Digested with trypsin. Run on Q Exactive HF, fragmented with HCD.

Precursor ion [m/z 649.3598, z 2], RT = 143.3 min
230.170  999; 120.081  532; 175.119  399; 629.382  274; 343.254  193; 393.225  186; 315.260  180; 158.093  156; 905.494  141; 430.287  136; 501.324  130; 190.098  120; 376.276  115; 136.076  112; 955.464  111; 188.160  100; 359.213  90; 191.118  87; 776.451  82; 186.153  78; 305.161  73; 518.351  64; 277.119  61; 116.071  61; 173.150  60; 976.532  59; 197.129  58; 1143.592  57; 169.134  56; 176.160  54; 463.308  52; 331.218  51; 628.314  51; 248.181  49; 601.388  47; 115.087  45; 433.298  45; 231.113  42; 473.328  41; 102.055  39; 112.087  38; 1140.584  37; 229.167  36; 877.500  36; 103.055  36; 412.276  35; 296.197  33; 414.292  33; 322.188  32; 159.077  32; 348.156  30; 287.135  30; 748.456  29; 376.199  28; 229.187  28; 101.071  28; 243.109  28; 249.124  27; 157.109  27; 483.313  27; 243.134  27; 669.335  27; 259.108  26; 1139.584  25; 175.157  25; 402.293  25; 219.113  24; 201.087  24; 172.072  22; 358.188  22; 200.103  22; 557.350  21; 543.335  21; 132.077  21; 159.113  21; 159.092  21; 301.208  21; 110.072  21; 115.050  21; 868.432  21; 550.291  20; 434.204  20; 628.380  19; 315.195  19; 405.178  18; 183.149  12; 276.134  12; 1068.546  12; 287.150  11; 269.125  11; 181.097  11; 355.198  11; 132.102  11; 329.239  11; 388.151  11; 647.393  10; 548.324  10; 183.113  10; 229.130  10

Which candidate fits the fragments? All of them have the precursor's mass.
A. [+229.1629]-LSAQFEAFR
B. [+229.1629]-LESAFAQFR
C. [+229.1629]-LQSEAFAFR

A
How many b and y ions does each candidate match? 13 for A, 5 for B and 7 for C.

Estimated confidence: very high, 99%
Matched peaks: 230.170 -> tag ion | 120.081 -> immonium F | 175.119 -> y1 | 629.382 -> b4 | 343.254 -> b1 | 393.225 -> y3 | 315.260 -> a1 | 158.093 -> y1-NH3 | 905.494 -> b6 | 430.287 -> b2 | 501.324 -> b3 | 955.464 -> y8 | 191.118 -> int. AF-CO | 776.451 -> b5 | 305.161 -> y2-NH3 | 277.119 -> int. FE | 976.532 -> b7 | 601.388 -> a4 | 473.328 -> a3 | 102.055 -> immonium E | 112.087 -> immonium R-NH3 | 877.500 -> a6 | 412.276 -> b2-H2O | 322.188 -> y2 | 159.077 -> int. SA | 348.156 -> int. FEA | 287.135 -> int. SAQ | 748.456 -> a5 | 376.199 -> y3-NH3 | 101.071 -> immonium Q | 249.124 -> int. FE-CO | 157.109 -> y1-H2O | 483.313 -> b3-H2O | 669.335 -> y5 | 259.108 -> int. FE-H2O | 402.293 -> a2 | 219.113 -> int. AF | 201.087 -> int. EA | 200.103 -> int. AQ | 868.432 -> y7 | 434.204 -> int. SAQF | 405.178 -> int. QFE | 276.134 -> int. QF | 269.125 -> int. SAQ-H2O